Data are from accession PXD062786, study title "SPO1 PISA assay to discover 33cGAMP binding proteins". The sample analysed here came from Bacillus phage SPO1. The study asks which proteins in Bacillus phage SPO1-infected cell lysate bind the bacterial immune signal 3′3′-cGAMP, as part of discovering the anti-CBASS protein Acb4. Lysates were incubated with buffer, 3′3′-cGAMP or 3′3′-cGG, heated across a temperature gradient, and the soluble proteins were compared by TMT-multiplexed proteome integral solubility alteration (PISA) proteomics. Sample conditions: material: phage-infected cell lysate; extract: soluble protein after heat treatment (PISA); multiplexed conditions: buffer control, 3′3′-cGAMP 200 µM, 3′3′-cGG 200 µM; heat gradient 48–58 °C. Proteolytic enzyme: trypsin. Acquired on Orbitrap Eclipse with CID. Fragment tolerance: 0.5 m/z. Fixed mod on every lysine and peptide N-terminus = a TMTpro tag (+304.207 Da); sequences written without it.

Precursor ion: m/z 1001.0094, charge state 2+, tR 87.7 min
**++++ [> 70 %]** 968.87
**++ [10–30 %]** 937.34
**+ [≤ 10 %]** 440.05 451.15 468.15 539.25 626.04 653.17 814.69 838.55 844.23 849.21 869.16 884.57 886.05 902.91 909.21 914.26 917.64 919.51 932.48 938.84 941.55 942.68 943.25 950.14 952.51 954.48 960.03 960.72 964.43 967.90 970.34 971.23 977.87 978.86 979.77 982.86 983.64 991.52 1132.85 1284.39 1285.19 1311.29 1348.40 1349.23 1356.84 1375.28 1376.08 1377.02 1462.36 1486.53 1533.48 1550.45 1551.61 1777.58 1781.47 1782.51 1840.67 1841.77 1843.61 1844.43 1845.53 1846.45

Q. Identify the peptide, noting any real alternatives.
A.
1. YASPYM[Oxidation]VTDSDK	0.99

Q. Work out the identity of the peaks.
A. {"y1": 451.15, "b1": 468.15, "b2": 539.25, "b3": 626.04, "y3": 653.17, "y5": 869.16, "b5": 886.05, "b9": 1348.40, "b9 13C": 1349.23, "y9": 1375.28, "y10": 1462.36, "y11": 1533.48, "b11": 1550.45, "b11 13C": 1551.61}